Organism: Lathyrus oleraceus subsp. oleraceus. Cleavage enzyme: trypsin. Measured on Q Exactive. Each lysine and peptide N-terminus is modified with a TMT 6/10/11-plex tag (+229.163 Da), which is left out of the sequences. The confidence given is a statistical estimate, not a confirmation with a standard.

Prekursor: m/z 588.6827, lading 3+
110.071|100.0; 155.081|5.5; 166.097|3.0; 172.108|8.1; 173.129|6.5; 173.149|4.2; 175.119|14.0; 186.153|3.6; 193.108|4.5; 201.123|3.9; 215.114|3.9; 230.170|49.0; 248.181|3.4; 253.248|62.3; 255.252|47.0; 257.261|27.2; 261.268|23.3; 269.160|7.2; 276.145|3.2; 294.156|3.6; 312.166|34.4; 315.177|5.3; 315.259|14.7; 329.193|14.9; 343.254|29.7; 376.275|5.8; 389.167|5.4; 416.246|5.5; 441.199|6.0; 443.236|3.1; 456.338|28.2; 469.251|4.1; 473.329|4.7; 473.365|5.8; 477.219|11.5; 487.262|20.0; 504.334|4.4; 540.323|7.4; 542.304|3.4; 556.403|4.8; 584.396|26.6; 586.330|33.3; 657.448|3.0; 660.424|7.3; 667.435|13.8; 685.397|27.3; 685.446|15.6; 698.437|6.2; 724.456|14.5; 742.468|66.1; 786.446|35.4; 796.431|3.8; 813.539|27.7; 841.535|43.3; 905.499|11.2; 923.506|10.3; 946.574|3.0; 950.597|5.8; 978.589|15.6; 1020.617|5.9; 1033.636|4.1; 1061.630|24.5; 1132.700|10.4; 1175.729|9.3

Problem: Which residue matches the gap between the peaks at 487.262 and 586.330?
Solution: The two peaks differ by 99.068; this matches valine (V), residue mass 99.068.

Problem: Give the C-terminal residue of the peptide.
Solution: That is arginine (R).

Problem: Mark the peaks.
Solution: 110.071 is immonium H | 155.081 is internal PG | 173.129 is internal TV-CO | 175.119 is y1 | 201.123 is internal TV | 215.114 is y2-NH3 | 230.170 is intact tag | 294.156 is internal GVH | 312.166 is y3-NH3 | 315.259 is a1 | 329.193 is y3 | 343.254 is b1 | 456.338 is b2 | 469.251 is y5-H2O | 487.262 is y5 | 540.323 is b8(2+) | 556.403 is a3 | 584.396 is b3 | 586.330 is y6 | 657.448 is a4 | 667.435 is b4-H2O | 685.397 is y7 | 685.446 is b4 | 724.456 is b5-H2O | 742.468 is b5 | 786.446 is y8 | 813.539 is a6 | 841.535 is b6 | 905.499 is y9-H2O | 923.506 is y9 | 950.597 is a7 | 978.589 is b7 | 1061.630 is b8-H2O

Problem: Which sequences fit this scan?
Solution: ILQTGVHTVVGTPGR
ID confidence: 99%

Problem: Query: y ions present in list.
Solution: y1, y3, y5, y6, y7, y8 and y9.

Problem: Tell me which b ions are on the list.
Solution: b1, b2, b3, b4, b5, b6, b7 and b8.

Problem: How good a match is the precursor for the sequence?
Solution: That is an error of +0.3 ppm, since the calculated m/z is 588.6825.

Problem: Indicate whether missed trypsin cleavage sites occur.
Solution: No missed sites.